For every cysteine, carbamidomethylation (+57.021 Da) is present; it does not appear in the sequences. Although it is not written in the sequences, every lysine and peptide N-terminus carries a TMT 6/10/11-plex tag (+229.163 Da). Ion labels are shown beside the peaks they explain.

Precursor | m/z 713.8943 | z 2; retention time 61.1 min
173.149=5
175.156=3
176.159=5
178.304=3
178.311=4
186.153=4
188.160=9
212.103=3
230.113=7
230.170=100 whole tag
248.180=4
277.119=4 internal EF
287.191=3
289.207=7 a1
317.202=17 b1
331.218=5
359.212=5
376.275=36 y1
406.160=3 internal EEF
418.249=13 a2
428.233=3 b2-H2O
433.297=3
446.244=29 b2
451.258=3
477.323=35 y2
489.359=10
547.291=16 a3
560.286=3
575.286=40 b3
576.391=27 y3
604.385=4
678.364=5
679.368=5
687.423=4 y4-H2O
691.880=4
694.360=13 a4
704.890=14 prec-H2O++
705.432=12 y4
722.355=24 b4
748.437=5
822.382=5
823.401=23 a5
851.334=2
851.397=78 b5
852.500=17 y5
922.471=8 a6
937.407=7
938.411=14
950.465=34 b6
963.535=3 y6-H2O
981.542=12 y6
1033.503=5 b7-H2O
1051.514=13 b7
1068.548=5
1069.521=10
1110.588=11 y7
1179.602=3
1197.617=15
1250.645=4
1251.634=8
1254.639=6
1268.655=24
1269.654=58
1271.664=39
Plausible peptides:
* SEEFEVTK [0.99]
Modified residues: only the fixed ones; Molecular formula: C58[13C]8H105N11[15N]2O21; Monoisotopic mass: 1425.7757 Da; Precursor mass error: -1.2 ppm; Bond coverage: 7 of 7; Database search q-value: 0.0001; Measured neutral mass: 1425.774 Da

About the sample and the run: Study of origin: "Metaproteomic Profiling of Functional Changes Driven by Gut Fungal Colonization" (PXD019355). The material is from Mus musculus. Experimental condition: material: jejunal tissue. Peptides were generated by digestion with trypsin. Measured on Orbitrap Fusion Lumos (HCD).